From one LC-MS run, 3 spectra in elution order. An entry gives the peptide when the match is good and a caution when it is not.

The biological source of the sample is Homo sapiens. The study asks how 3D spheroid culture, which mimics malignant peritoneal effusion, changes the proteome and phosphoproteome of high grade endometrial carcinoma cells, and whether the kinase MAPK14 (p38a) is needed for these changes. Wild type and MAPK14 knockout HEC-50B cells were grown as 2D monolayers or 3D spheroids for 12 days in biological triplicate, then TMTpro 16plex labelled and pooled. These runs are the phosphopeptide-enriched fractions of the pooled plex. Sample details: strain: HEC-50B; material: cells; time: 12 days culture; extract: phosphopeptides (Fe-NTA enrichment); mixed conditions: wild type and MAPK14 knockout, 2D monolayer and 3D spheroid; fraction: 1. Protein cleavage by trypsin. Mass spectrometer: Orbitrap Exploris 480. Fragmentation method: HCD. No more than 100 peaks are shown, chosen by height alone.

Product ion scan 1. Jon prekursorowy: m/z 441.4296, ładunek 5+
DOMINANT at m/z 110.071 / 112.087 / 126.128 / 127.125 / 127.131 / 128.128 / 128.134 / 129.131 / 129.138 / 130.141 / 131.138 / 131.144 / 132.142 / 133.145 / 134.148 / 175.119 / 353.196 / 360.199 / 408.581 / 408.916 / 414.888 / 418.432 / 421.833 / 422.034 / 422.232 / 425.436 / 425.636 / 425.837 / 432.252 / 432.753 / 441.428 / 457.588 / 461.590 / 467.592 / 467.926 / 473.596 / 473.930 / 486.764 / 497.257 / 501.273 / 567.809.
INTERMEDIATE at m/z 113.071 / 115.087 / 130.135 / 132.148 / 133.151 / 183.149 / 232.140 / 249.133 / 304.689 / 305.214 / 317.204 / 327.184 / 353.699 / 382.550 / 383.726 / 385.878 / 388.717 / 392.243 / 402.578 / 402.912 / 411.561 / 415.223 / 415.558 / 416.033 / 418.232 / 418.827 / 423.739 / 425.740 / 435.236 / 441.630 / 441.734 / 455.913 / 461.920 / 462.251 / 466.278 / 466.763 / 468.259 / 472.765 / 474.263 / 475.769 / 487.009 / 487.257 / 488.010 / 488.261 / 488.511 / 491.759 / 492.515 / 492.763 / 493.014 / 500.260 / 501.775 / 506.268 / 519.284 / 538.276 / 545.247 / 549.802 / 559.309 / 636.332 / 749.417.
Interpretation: (tmtpro)-ERDQRPSS(ph)PIRHQGR
Confidence in the match: 85%
Other contenders: (tmtpro)-ERDQRPS(ph)SPIRHQGR 15%
These differ only in where the modification sits.
Chemical formula: C81[13C]7H149N32[15N]2O30P
Error: +1.1 ppm
Intensity explained: 48%
Precursor neutral mass: 2202.112 Da
Order taken from the database: E1-D3, Q4-S8
Annotated peaks, assuming the first: 175.119 (y1) | 232.140 (y2) | 360.199 (y3) | 497.257 (y4) | 249.133 (y4²⁺) | 327.184 (y5²⁺) | 383.726 (y6²⁺) | 432.252 (y7²⁺) | 353.196 (b3²⁺) | 636.332 (y5-NH3) | 749.417 (y6-NH3) | 423.739 (y7-NH3²⁺) | 466.763 (y8-H3PO4²⁺) | 486.764 (b5-NH3²⁺) | 421.833 (prec-H3PO4⁵⁺) | 441.428 (prec⁵⁺) | 110.071 (immonium H) | 112.087 (immonium R-NH3) | 305.214 (whole tag) | 126.128 (reporter) | 127.125 (reporter) | 127.131 (reporter) | 128.128 (reporter) | 128.134 (reporter) | 129.131 (reporter) | 129.138 (reporter) | 130.135 (reporter) | 130.141 (reporter) | 131.138 (reporter) | 131.144 (reporter) | 132.142 (reporter) | 132.148 (reporter) | 133.145 (reporter) | 133.151 (reporter) | 134.148 (reporter) | 353.699 (b3²⁺+i) | 422.034 (prec-H3PO4⁵⁺+i) | 422.232 (prec-H3PO4⁵⁺+2i) | 432.753 (y7²⁺+i) | 441.630 (prec⁵⁺+i)

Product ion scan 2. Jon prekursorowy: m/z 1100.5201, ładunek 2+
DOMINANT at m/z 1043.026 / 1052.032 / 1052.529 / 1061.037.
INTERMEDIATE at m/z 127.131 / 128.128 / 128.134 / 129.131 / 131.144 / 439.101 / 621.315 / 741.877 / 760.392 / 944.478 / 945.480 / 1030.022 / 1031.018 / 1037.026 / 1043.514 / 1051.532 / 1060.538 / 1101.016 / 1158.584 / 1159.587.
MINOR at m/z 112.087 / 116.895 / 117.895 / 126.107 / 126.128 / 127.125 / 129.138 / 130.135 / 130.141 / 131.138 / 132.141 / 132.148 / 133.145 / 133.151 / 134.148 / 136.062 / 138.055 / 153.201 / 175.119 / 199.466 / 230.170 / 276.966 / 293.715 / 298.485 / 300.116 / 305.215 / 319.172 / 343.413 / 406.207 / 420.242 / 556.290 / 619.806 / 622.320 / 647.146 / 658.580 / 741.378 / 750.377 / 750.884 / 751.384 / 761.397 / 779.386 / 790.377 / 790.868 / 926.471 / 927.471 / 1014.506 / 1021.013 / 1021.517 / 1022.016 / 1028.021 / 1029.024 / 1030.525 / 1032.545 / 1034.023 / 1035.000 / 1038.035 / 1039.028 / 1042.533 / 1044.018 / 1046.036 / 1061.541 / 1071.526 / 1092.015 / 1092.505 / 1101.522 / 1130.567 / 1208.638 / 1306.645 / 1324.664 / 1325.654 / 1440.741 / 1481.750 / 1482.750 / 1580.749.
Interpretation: (tmtpro)-GGSDGTPRGS(ph)PSPASVSSGR
Confidence in the match: 85%
Chemical formula: C79[13C]7H144N27[15N]2O36P
Error: +0.7 ppm
Intensity explained: 34%
Precursor neutral mass: 2199.026 Da
Order taken from the database: G1-D4, G5-T6, P7-R8, G9-S10, P11-S12, P13-V16, S18-G19
Annotated peaks: 175.119 (y1) | 319.172 (y3) | 406.207 (y4) | 760.392 (y8) | 944.478 (y10) | 621.315 (b4) | 779.386 (b6) | 1032.545 (b8) | 926.471 (y10-H2O) | 1481.750 (y16-H3PO4) | 741.378 (y16-H3PO4²⁺) | 1158.584 (b10-H3PO4) | 1051.532 (prec-H3PO4²⁺) | 1092.015 (prec-NH3²⁺) | 112.087 (immonium R-NH3) | 305.215 (whole tag) | 126.128 (reporter) | 127.125 (reporter) | 127.131 (reporter) | 128.128 (reporter) | 128.134 (reporter) | 129.131 (reporter) | 129.138 (reporter) | 130.135 (reporter) | 130.141 (reporter) | 131.138 (reporter) | 131.144 (reporter) | 132.141 (reporter) | 132.148 (reporter) | 133.145 (reporter) | 133.151 (reporter) | 134.148 (reporter) | 622.320 (b4+i) | 761.397 (y8+i) | 927.471 (y10-H2O+i) | 945.480 (y10+i) | 1159.587 (b10-H3PO4+i) | 1482.750 (y16-H3PO4+i)

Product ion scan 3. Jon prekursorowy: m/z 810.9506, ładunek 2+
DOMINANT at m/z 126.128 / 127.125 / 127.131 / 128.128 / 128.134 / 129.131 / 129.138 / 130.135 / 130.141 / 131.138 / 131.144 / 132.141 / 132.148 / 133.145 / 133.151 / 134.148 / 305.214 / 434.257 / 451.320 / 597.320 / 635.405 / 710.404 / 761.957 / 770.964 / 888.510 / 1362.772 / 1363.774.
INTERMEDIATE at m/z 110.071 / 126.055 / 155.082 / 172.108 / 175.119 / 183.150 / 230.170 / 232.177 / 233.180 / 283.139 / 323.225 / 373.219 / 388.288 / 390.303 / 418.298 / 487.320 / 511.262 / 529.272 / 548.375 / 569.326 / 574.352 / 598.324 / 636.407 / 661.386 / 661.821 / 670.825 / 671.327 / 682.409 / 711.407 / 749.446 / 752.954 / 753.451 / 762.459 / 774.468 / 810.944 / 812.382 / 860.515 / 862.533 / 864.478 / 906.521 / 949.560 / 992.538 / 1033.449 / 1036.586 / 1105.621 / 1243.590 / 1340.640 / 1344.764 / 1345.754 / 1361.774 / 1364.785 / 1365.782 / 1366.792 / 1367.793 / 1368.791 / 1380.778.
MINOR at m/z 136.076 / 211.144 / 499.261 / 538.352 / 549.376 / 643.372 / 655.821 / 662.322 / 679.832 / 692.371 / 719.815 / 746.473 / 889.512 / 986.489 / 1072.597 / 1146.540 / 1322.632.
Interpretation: (tmtpro)-LS(ph)SSLNPSK(tmtpro)
Confidence in the match: 60%
Other contenders: (tmtpro)-LSS(ph)SLNPSK(tmtpro) 40%
These differ only in where the modification sits.
Precursor neutral mass: 1619.887 Da
Annotated peaks, assuming the first: 451.320 (y1) | 538.352 (y2) | 635.405 (y3) | 749.446 (y4) | 862.533 (y5) | 949.560 (y6) | 1036.586 (y7) | 418.298 (b1) | 986.489 (b6) | 1105.621 (y8-H3PO4) | 487.320 (b2-H3PO4) | 574.352 (b3-H3PO4) | 661.386 (b4-H3PO4) | 774.468 (b5-H3PO4) | 888.510 (b6-H3PO4) | 1072.597 (b8-H3PO4) | 390.303 (a1) | 761.957 (prec-H3PO4²⁺) | 810.944 (prec²⁺) | 305.214 (whole tag) | 126.128 (reporter) | 127.125 (reporter) | 127.131 (reporter) | 128.128 (reporter) | 128.134 (reporter) | 129.131 (reporter) | 129.138 (reporter) | 130.135 (reporter) | 130.141 (reporter) | 131.138 (reporter) | 131.144 (reporter) | 132.141 (reporter) | 132.148 (reporter) | 133.145 (reporter) | 133.151 (reporter) | 134.148 (reporter) | 636.407 (y3+i) | 762.459 (prec-H3PO4²⁺+i) | 889.512 (b6-H3PO4+i)